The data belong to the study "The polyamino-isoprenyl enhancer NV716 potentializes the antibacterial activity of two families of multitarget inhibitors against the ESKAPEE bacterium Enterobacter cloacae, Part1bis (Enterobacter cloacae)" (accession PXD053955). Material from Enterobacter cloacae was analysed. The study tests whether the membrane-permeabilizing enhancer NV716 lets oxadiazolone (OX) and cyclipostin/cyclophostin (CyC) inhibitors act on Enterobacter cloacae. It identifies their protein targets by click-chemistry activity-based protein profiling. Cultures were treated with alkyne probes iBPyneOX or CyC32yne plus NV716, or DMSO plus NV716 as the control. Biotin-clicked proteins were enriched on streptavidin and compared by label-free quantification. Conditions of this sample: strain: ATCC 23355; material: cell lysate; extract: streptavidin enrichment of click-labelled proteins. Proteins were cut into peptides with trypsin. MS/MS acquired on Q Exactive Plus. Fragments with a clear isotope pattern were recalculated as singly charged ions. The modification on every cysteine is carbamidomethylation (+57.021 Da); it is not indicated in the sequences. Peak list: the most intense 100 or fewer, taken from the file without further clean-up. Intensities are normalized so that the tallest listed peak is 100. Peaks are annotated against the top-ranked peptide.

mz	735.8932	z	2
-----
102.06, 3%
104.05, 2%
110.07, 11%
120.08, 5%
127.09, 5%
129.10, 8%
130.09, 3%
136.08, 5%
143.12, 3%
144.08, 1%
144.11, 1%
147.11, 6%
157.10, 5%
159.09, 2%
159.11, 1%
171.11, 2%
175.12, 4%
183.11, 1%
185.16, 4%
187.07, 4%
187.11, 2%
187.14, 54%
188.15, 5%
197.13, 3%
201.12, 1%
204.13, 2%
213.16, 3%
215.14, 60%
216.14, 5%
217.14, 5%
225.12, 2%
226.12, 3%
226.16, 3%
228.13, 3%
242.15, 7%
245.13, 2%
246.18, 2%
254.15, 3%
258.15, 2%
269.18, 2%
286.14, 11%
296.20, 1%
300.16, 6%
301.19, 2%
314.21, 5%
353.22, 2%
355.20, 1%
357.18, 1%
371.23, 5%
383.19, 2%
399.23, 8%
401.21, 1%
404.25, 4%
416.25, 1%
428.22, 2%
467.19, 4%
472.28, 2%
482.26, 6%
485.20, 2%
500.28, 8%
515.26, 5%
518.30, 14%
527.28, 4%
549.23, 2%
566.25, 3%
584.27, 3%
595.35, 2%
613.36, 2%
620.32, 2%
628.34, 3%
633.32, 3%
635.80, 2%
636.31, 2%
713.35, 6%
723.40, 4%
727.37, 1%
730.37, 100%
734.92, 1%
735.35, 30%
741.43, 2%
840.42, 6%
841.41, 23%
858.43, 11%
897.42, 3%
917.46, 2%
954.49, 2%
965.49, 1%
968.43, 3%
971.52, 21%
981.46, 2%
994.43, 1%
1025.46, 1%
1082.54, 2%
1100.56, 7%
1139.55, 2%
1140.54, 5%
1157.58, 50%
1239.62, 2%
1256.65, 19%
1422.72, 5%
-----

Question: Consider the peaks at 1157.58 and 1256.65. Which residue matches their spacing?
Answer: Observed 99.07, residue mass 99.07, matched to valine (V).

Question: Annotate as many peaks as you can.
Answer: {"147.11": "y1 +K", "246.18": "y2 +V", "404.25": "y4 +GT", "518.30": "y5 +N", "633.32": "y6 +D", "730.37": "y7 +P", "858.43": "y8 +Q", "971.52": "y9 +L", "1100.56": "y10 +E", "1157.58": "y11 +G", "1256.65": "y12 +V", "215.14": "b2 +TL", "314.21": "b3 +V", "371.23": "b4 +G", "500.28": "b5 +E", "129.10": "y1-18", "130.09": "y1-17", "713.35": "y7-17", "840.42": "y8-18", "841.41": "y8-17", "954.49": "y9-17", "1239.62": "y12-17", "620.32": "y12-17^2+", "197.13": "b2-18", "296.20": "b3-18", "353.22": "b4-18", "482.26": "b5-18", "595.35": "b6-18", "723.40": "b7-18", "187.14": "a2", "472.28": "a5", "157.10": "VG internal", "183.11": "TV-18 internal", "185.16": "LV-28 internal", "187.07": "GE internal", "201.12": "TV internal", "213.16": "LV internal", "226.12": "QP internal", "242.15": "LQ internal", "258.15": "GTV internal", "286.14": "VGE internal", "300.16": "GEL internal", "399.23": "LVGE internal", "428.22": "GELQ internal", "485.20": "PDNGT internal", "584.27": "PDNGTV internal", "102.06": "Imm-E", "188.15": "a2 13C", "216.14": "b2 13C"}

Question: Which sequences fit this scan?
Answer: TLVGELQPDNGTVK
Probability correct: 0.99

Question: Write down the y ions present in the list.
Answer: y1, y2, y4, y5, y6, y7, y8, y9, y10, y11 and y12.